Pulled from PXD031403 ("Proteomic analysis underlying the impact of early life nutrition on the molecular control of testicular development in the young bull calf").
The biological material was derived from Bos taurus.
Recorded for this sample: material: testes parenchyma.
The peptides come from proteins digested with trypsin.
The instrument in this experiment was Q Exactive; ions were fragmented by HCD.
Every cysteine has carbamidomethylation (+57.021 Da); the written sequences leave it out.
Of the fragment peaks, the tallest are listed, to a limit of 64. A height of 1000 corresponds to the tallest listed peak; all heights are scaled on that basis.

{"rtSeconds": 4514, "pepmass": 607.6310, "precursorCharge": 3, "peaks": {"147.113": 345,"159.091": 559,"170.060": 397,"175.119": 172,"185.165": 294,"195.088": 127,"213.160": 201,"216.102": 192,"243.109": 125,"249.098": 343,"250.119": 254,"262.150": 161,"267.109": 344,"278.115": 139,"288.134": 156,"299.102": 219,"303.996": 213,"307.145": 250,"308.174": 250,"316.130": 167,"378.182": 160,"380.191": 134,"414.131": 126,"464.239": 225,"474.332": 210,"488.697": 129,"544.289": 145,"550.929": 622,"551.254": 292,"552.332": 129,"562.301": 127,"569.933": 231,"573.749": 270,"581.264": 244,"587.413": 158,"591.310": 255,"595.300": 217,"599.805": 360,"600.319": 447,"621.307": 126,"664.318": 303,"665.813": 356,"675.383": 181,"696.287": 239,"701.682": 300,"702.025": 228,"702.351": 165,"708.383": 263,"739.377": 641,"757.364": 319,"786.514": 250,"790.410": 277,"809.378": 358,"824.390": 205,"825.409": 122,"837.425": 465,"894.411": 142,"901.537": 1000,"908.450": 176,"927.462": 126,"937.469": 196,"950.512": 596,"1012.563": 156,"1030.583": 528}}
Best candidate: LGHWEEAAHDLALACK (prob. 99%)
Elemental formula: C80H121N23O24S; Residues the ladder does not order: E6-A8
What each peak is:
- 147.113: y1
- 159.091: imm(W)
- 307.145: y2
- 308.174: b3
- 378.182: y3
- 464.239: y8²⁺
- 550.929: y14³⁺
- 562.301: y5
- 569.933: y15³⁺
- 573.749: b10²⁺
- 599.805: y11²⁺
- 664.318: y12²⁺
- 665.813: b12²⁺
- 675.383: y6
- 757.364: y13²⁺
- 790.410: y7
- 894.411: b8
- 927.462: y8